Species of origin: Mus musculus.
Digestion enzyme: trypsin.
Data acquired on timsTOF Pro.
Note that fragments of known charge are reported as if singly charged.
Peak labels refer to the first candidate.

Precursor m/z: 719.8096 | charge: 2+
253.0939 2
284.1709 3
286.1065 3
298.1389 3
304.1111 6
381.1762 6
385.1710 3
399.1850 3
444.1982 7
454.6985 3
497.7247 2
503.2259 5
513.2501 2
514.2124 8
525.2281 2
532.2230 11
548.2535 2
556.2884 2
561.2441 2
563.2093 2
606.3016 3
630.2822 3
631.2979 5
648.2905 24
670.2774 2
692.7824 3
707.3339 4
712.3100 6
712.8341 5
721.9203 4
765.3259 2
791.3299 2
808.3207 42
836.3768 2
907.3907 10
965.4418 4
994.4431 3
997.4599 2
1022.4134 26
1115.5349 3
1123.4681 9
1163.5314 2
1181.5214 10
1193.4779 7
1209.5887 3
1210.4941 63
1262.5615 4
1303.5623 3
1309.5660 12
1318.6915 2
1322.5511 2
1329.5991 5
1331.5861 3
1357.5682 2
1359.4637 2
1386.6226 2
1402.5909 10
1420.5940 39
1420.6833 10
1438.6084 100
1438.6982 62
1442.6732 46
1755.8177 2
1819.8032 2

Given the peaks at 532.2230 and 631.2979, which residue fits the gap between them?
A gap of 99.0749 fits valine (V), residue mass 99.0684.

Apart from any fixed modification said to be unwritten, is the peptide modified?
Yes. To be listed: carbamidomethylation on C7 and carbamidomethylation on C10.

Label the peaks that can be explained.
284.1709: y2, 298.1389: b3-H2O, 304.1111: internal STD, 399.1850: b4-H2O, 444.1982: y3, 514.2124: b5-H2O, 532.2230: b5, 631.2979: b6, 648.2905: y5, 791.3299: b7, 808.3207: y6, 907.3907: y7, 1022.4134: y8, 1123.4681: y9, 1193.4779: y10-NH3, 1210.4941: y10, 1309.5660: y11, 1438.6084: p

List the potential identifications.
- EVSTDVC[+57.0215]GFC[+57.0215]HK | 99%

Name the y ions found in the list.
y2, y3, y5, y6, y7, y8, y9, y10 and y11.

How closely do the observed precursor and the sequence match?
The m/z should be 719.8081 in theory, so the error is +2.1 ppm.

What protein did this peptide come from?
Filamin-binding LIM protein 1 (Fblim1, Q71FD7), residues 179 to 190.